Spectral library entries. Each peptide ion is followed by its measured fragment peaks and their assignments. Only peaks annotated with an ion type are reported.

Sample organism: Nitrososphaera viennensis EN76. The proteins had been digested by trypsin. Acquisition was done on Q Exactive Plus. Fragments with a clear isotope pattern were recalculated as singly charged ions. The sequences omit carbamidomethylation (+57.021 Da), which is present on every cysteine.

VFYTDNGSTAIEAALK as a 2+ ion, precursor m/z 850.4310
• 1453.716 — 2067 <y14>
• 1290.652 — 6392 <y13>
• 1273.630 — 442 <y13-NH3>
• 1189.610 — 3579 <y12>
• 1074.577 — 3486 <y11>
• 960.541 — 3862 <y10>
• 903.506 — 1667 <y9>
• 816.486 — 2357 <y8>
• 791.884 — 204 <y15-H2O(2+)>
• 715.436 — 1155 <y7>
• 531.315 — 2524 <y5>
• 511.255 — 280 <b4>
• 410.206 — 1281 <b3>
• 402.270 — 2622 <y4>
• 385.248 — 355 <y4-NH3>
• 380.146 — 919 <int YTD>
• 362.135 — 977 <int YTD-H2O>
• 331.233 — 878 <y3>
• 311.140 — 754 <int FY>
• 283.143 — 1451 <int FY-CO>
• 265.118 — 1483 <int YT>
• 260.197 — 1255 <y2>
• 247.144 — 10000 <b2>
• 247.107 — 386 <int YT-H2O>
• 242.186 — 804 <y2-H2O>
• 237.124 — 1686 <int YT-CO>
• 219.149 — 9932 <a2>
• 217.081 — 665 <int TD>
• 185.128 — 208 <int AI>
• 147.113 — 2351 <y1>
• 136.076 — 8345 <immonium Y>
• 130.086 — 980 <y1-NH3>
• 129.102 — 4036 <y1-H2O>
• 120.081 — 5615 <immonium F>
Match probability: 99%